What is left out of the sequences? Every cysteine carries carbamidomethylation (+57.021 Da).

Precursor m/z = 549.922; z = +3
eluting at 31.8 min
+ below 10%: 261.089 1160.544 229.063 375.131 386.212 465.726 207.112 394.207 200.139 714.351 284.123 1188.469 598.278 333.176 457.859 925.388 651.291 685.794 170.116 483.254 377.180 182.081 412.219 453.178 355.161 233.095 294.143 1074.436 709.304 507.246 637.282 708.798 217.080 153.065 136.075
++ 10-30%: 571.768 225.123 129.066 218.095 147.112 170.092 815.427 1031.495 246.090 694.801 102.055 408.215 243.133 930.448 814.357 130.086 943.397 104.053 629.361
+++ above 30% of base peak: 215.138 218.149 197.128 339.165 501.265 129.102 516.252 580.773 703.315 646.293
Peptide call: EINMETDGEKPADAK
Probability: 0.99
Also possible: nothing close
Mods: none | Chemical formula: C67H110N18O28S | Calculated monoisotopic mass: 1646.7458 Da | Share of listed intensity explained: 75% | Cleavages seen: 11 of 14 | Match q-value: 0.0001 | Protein's organism: Marchantia polymorpha | Neutral mass: 1646.744 Da | Stretches of unproven order: E1-I2, G8-E9, P11-A12
Interpreted peaks: a1 (102.055), M immonium (104.053), y1-H2O (129.102), y1-NH3 (130.086), y1 (147.112), y2-H2O (200.139), a2 (215.138), internal TD (217.080), internal NM-CO (218.095), y2 (218.149), b2-H2O (225.123), internal ME-CO (233.095), b2 (243.133), internal NM (246.090), internal ME (261.089), internal PAD (284.123), y3 (333.176), b3-H2O (339.165), internal PADA (355.161), internal NME (375.131), y8^2+ (408.215), internal GEKP (412.219), y9^2+ (465.726), y5-H2O (483.254), y5 (501.265), y10-H2O^2+ (507.246), y10^2+ (516.252), y11-H2O^2+ (571.768), y11^2+ (580.773), y6 (629.361), y12-H2O^2+ (637.282), y12^2+ (646.293), y13-NH3^2+ (694.801), y13^2+ (703.315), y8 (815.427), y9 (930.448), y10 (1031.495), y11 (1160.544)

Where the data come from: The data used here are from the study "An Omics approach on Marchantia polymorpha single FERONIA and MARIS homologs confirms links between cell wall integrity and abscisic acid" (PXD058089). The sample under study is from Marchantia polymorpha. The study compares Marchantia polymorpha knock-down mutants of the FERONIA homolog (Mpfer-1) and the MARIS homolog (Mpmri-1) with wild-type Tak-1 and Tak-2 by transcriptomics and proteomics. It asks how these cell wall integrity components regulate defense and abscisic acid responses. Sample details: run type: fraction series; material: thallus with rhizoids; pooled conditions: Tak-1, Tak-2, Mpfer-1, Mpmri-1; extract: strong cation exchange fractionation; fraction: SCX fraction 5. Digested with trypsin. Mass spectrometer: Q Exactive Plus. Fragmentation method: HCD.